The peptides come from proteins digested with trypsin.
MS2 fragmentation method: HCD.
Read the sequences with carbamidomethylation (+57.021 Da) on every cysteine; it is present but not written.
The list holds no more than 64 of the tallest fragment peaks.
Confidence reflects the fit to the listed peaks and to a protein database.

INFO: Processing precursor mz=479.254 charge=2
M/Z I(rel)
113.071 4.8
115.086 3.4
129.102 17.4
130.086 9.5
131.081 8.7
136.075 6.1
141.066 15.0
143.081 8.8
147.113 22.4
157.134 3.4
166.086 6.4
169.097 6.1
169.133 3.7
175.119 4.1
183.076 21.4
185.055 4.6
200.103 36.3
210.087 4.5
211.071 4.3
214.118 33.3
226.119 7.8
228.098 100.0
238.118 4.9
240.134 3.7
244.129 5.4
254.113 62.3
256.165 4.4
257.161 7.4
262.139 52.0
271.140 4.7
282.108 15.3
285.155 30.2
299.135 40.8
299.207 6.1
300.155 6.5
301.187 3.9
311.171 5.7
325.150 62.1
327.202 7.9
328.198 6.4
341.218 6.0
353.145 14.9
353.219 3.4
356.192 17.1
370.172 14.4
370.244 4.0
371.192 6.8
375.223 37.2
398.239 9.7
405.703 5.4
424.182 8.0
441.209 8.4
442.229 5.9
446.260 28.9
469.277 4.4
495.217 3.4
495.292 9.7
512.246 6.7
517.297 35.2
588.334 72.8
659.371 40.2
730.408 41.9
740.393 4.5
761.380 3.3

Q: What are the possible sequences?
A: [Acetyl]-ANAAAAALDK
Estimated probability: 0.99

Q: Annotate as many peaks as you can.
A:
m/z 115.086: int. AA-CO
m/z 129.102: y1-H2O
m/z 130.086: y1-NH3
m/z 143.081: int. AA
m/z 147.113: y1
m/z 200.103: a2
m/z 210.087: b2-H2O
m/z 211.071: b2-NH3
m/z 214.118: int. AAA
m/z 228.098: b2
m/z 244.129: y2-H2O
m/z 256.165: int. AAL
m/z 262.139: y2
m/z 271.140: a3
m/z 282.108: b3-NH3
m/z 285.155: int. AAAA
m/z 299.135: b3
m/z 300.155: int. ALD
m/z 327.202: int. AAAL
m/z 353.145: b4-NH3
m/z 370.172: b4
m/z 371.192: int. AALD
m/z 375.223: y3
m/z 424.182: b5-NH3
m/z 441.209: b5
m/z 446.260: y4
m/z 495.217: b6-NH3
m/z 512.246: b6
m/z 517.297: y5
m/z 588.334: y6
m/z 659.371: y7
m/z 730.408: y8